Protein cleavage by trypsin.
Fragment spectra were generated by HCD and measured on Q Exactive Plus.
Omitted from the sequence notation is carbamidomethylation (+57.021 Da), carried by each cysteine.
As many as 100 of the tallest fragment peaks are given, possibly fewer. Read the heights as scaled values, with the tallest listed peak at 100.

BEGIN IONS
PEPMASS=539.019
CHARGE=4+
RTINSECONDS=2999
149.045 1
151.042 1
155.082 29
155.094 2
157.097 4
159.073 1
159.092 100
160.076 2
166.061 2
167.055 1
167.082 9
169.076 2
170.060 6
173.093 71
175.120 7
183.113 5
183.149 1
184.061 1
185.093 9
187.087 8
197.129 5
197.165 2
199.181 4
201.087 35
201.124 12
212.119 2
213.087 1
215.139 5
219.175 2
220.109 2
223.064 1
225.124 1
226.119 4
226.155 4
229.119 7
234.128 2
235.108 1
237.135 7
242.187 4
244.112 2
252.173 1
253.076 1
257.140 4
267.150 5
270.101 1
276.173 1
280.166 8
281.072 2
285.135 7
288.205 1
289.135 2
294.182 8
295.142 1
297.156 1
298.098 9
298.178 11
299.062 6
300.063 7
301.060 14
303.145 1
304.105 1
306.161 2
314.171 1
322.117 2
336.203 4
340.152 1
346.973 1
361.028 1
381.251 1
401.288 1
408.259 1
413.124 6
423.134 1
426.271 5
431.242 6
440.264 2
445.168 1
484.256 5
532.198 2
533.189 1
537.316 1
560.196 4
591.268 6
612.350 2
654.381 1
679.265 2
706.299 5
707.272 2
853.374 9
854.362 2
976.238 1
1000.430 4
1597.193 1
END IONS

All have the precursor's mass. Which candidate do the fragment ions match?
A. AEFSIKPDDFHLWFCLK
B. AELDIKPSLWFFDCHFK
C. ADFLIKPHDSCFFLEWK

The answer is B. The number of matched b and y ions is 1 for A, 8 for B and 0 for C.

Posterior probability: 99%
Annotated peaks:
* 157.097 = internal PS-CO
* 159.092 = immonium W
* 167.082 = internal PS-H2O
* 173.093 = a2+
* 183.113 = internal SL-H2O
* 185.093 = internal PS
* 201.087 = b2+
* 201.124 = internal SL
* 226.155 = internal KP
* 229.119 = internal LD
* 242.187 = internal IK
* 257.140 = internal HF-CO
* 270.101 = internal CH-CO
* 276.173 = y2-H2O+
* 280.166 = internal PSL-H2O
* 285.135 = internal HF
* 294.182 = y2+
* 298.098 = internal CH
* 298.178 = internal PSL
* 314.171 = b3+
* 413.124 = internal DCH
* 423.134 = internal FDC
* 426.271 = internal IKPS
* 431.242 = y3+
* 445.168 = internal CHF
* 484.256 = internal PSLW
* 560.196 = internal FDCH
* 591.268 = y4+
* 706.299 = y5+
* 853.374 = y6+
* 1000.430 = y7+